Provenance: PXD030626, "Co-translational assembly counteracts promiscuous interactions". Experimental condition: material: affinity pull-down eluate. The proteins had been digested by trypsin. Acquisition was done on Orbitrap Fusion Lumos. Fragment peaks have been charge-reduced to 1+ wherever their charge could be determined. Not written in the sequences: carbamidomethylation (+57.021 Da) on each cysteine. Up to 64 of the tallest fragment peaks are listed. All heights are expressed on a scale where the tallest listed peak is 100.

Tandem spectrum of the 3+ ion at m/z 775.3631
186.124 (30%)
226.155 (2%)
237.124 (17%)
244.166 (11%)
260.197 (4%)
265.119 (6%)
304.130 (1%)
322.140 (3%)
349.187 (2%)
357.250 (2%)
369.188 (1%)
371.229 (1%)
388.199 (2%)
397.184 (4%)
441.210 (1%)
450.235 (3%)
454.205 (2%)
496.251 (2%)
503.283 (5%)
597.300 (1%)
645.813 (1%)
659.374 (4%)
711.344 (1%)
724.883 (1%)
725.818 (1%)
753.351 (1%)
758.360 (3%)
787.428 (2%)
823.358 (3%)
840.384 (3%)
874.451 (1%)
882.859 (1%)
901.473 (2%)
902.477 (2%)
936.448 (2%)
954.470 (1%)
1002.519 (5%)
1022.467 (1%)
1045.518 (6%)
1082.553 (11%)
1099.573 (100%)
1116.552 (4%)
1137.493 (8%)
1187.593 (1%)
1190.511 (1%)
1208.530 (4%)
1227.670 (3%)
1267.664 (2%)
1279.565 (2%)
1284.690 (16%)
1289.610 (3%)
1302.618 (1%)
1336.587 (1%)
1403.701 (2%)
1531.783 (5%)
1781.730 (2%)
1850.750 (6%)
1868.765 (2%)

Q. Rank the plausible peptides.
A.
* STAHVSSTHNDAAGNTDDSVLPK, 0.99

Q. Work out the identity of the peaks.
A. 226.155 y(2)-H2O, 244.166 y(2), 357.250 y(3), 369.188 a(4), 397.184 b(4), 496.251 b(5), 725.818 b(15)++, 753.351 b(8)-H2O, 874.451 y(8), 882.859 b(18)-NH3++, 1022.467 b(10), 1045.518 y(10), 1116.552 y(11), 1137.493 b(11), 1187.593 y(12), 1190.511 b(12)-H2O, 1208.530 b(12), 1279.565 b(13), 1302.618 y(13), 1336.587 b(14), 1781.730 b(18), 1850.750 b(19)-H2O, 1868.765 b(19)

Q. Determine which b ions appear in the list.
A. b4, b5, b10, b11, b12, b13, b14, b15, b18 and b19.